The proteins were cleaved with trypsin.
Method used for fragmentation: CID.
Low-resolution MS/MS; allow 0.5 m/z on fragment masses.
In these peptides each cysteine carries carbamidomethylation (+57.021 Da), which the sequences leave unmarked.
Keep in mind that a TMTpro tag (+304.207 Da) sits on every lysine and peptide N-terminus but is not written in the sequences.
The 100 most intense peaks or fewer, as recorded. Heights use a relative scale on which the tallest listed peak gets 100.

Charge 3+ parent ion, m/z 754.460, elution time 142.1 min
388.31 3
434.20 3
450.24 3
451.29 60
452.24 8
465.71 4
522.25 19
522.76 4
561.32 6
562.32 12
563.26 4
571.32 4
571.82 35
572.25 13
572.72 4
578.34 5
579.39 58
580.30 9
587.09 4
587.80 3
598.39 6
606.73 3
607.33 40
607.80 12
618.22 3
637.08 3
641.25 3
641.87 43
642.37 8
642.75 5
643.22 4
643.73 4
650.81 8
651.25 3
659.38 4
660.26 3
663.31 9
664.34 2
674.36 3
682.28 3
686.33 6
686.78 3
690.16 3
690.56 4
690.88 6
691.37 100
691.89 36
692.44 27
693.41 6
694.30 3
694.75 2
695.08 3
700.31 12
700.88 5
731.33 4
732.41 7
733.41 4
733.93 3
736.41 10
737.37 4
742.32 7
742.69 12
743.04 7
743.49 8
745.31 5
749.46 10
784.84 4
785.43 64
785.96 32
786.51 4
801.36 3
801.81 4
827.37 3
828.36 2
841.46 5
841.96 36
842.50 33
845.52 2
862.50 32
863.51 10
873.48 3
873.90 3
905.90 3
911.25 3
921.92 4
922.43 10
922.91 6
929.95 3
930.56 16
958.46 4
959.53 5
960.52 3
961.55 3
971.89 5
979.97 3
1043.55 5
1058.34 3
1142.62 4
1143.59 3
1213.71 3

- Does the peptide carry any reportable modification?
  The answer is no.

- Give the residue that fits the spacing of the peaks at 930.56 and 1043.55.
  Peak-to-peak difference 112.99; matches leucine or isoleucine (L/I), residue mass 113.08.

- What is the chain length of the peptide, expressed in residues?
  The peptide is 16 residues long.

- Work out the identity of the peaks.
  b11-H2O^2+ = 691.37, b13^2+ = 785.43, y1 = 451.29, y2 = 579.39, b10-H2O^2+ = 641.87, b9^2+ = 607.33, b14^2+ = 841.96, b8^2+ = 571.82, y5 = 862.50, y3 = 692.44, b7^2+ = 522.25, b6 = 930.56, b11^2+ = 700.31, y2-NH3 = 562.32, y12-H2O^2+ = 742.69, y5 isotope = 863.51, y4 = 749.46, y2 isotope = 580.30, b3 = 663.31, b10^2+ = 650.81, y1 isotope = 452.24, y3 isotope = 693.41, b7 = 1043.55, y2-NH3 isotope = 563.26, b8 = 1142.62, b9 = 1213.71, y6 = 961.55, b8 isotope = 1143.59, b1 = 434.20, b3 isotope = 664.34

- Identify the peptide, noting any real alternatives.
  ETQPGLLVASVLGLQK (confidence 0.99)

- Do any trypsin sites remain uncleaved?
  None present.

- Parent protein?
  BLOC-2 complex member HPS3 (HPS3, Q969F9), residues 735 to 750.

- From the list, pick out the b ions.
  b1, b3, b6, b7, b8, b9, b10, b11, b13 and b14.